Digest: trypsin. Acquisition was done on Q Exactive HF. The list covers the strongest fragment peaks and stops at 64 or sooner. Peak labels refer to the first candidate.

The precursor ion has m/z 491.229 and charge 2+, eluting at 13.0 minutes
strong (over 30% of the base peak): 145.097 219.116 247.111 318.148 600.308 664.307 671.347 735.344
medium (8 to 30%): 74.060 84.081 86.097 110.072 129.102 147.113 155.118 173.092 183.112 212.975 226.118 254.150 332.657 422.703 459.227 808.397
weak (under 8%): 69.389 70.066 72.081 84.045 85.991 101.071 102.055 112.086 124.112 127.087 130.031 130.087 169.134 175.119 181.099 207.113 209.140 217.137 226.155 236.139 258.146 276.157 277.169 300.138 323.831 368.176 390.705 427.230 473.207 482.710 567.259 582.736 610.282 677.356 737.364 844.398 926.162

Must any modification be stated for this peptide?
Yes. Present: oxidation on M1 and oxidation on M6.

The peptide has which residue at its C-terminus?
R = arginine.

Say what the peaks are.
175.119 y1 | 567.259 y5 | 664.307 y6 | 332.657 y6²⁺ | 735.344 y7 | 368.176 y7²⁺ | 247.111 b2 | 318.148 b3 | 600.308 y6-CH4SO | 671.347 y7-CH4SO | 183.112 b2-CH4SO | 254.150 b3-CH4SO | 300.138 b3-H2O | 219.116 a2 | 459.227 prec-CH4SO²⁺ | 482.710 prec-NH3²⁺ | 70.066 immonium P | 72.081 immonium V | 112.086 immonium R-NH3

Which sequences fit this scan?
M[Oxidation]VAPSM[Oxidation]ASR
Confidence: probable
Other possibilities: none

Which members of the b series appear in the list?
b2 and b3.

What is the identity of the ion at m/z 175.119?
The peak at m/z 175.119 is y1: the last residue (R), charge 1+.